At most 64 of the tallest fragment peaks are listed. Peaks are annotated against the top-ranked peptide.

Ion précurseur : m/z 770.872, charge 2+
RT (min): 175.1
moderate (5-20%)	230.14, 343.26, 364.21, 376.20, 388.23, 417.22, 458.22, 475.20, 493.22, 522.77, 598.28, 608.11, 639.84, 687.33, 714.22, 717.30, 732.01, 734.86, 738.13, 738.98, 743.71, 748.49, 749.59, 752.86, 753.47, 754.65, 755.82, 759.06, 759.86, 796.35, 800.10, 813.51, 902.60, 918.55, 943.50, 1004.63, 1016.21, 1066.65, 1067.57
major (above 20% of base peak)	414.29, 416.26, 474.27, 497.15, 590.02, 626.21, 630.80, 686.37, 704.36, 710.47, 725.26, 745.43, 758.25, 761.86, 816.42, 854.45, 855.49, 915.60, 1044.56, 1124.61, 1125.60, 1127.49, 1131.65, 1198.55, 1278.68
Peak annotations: [(497.15, "y4"), (626.21, "y5 +E"), (725.26, "y6 +V"), (796.35, "y7 +A"), (943.50, "y8 +F"), (1127.49, "y10 +PS"), (1198.55, "y11 +A"), (343.26, "b1 +(tmt)-I"), (414.29, "b2 +A"), (598.28, "b4 +PS"), (745.43, "b5 +F"), (816.42, "b6 +A"), (915.60, "b7 +V"), (1044.56, "b8 +E"), (1131.65, "b9 +S"), (1278.68, "b10 +M(ox)"), (717.30, "a5"), (761.86, "parent-H2O^2+")]
Best candidate: (tmt)-IAPSFAVESM(ox)ED - 99%
Modified residues: a TMT 6/10/11-plex tag on the N-terminus and oxidation on M10
Molecular formula: C64[13C]4H106N13[15N]O24S
Monoisotopic mass: 1539.7330 Da
Protein match: Carbamoyl-phosphate synthase [ammonia], mitochondrial (Cps1, P07756)
Protein positions: 561-572

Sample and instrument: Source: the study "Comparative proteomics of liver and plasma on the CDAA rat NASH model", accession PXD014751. The biological material was derived from Rattus norvegicus. Conditions of this sample: strain: Han Wistar (RjHan:WI); time: 12 weeks on diet; diet: CDAA and CSAA animals mixed in one TMT plex. The peptides result from digestion with trypsin. Instrument: Orbitrap Fusion Lumos; fragmentation: CID. Fragment masses are of low resolution, good to about 0.5 m/z.